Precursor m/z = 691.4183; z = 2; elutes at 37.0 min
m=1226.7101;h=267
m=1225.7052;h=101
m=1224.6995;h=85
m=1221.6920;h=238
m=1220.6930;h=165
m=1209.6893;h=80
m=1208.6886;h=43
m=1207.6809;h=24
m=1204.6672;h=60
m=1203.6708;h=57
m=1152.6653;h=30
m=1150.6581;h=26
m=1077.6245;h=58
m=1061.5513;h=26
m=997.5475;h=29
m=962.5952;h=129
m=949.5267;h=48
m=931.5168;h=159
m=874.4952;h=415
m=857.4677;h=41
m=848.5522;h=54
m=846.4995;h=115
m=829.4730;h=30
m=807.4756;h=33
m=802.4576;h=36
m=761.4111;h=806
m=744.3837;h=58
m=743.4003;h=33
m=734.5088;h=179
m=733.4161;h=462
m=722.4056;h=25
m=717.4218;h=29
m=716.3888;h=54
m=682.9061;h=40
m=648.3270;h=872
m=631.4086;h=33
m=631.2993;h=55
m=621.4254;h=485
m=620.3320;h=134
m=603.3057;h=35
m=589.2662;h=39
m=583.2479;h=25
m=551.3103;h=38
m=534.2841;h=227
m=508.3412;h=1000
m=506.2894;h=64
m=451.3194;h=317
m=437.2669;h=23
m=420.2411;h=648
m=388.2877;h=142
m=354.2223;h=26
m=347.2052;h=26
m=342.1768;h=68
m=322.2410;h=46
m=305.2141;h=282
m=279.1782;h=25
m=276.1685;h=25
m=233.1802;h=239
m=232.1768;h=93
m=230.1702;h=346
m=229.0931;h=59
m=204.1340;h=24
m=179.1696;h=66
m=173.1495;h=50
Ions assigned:
* 229.0931 = NN internal
* 305.2141 = whole tag
* 342.1768 = NNL internal
* 420.2411 = b1
* 451.3194 = y1
* 506.2894 = a2
* 508.3412 = y2
* 534.2841 = b2
* 620.3320 = a3
* 621.4254 = y3
* 631.2993 = b3-NH3
* 648.3270 = b3
* 682.9061 = p-NH3++
* 733.4161 = a4
* 734.5088 = y4
* 743.4003 = b4-H2O
* 744.3837 = b4-NH3
* 761.4111 = b4
* 846.4995 = a5
* 848.5522 = y5
* 857.4677 = b5-NH3
* 874.4952 = b5
* 931.5168 = b6
* 962.5952 = y6
Peptide: [TMTpro]-DNNLLGK[TMTpro] (prob. 99%)
Elemental formula: C48[13C]14H106N12[15N]4O18
Monoisotopic mass: 1380.8222 Da
Precursor error: -0.1 ppm
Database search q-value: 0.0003
Observed mass: 1380.822 Da

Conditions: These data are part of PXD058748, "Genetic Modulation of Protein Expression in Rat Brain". The sample was obtained from Rattus norvegicus. Conditions of this sample: material: whole brain. The enzyme used for digestion was trypsin. The mass spectrometer used was Orbitrap Fusion, with HCD as the fragmentation method.